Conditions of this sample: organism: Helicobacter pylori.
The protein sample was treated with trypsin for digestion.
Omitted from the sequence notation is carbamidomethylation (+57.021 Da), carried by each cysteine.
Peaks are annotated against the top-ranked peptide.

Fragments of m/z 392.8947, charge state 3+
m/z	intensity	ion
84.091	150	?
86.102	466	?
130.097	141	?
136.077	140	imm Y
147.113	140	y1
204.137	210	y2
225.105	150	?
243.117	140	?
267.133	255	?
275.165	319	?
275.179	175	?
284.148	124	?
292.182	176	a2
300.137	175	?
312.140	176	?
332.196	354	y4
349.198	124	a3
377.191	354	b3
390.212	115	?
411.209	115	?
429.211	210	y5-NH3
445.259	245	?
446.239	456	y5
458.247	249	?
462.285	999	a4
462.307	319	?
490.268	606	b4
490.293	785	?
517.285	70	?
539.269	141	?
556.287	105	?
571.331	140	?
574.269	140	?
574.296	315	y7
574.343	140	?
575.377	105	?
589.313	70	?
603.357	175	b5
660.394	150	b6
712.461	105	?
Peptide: RYGLIGANGAGK
How sure: confident
Next best: none in contention
Modifications: none
Chemical formula: C51H85N17O15
Monoisotopic mass: 1175.6411 Da
Bonds covered: 8 of 11
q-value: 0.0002